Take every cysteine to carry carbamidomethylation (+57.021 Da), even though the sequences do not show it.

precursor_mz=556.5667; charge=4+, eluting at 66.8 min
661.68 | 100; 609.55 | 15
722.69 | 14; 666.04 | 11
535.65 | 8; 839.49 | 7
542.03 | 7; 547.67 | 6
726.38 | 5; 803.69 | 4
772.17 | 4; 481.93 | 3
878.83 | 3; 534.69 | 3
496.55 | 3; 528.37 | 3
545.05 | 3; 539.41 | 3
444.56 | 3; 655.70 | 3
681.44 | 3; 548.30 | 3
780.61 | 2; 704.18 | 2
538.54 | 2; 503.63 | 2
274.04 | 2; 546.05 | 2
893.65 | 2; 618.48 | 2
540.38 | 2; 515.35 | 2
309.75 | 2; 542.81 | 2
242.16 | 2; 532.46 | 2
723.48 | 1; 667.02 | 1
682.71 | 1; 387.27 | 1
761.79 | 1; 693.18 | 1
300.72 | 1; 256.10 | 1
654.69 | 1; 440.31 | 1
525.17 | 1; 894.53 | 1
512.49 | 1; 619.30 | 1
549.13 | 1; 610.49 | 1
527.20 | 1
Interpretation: IKPENVVIIGARSLDEGERK (0.99)
Calculated monoisotopic mass: 2222.2383 Da
Explained intensity: 60%
Bond coverage: 7 of 19
Source protein: Arginase (rocF, P39138)
Residues: 162-181
Species: Bacillus subtilis
Precursor neutral mass: 2222.238 Da
Assignments: 609.55 -> y_11²⁺; 661.68 -> y_18³⁺; 666.04 -> y_12²⁺; 681.44 -> b_6; 722.69 -> y_13²⁺; 772.17 -> y_14²⁺; 780.61 -> b_7; 803.69 -> b_15²⁺; 878.83 -> y_16²⁺

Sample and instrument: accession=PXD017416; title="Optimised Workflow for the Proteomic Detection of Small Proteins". In terms of species, the sample is from Bacillus subtilis subsp. subtilis str. 168. Conditions of this sample: strain: 168 trp+; material: cells; extract: Lys-C digest; method: LTQ Orbitrap Elite, CID. Fragmentation was done with CID. The fragment scans are low resolution (about ±0.5 m/z).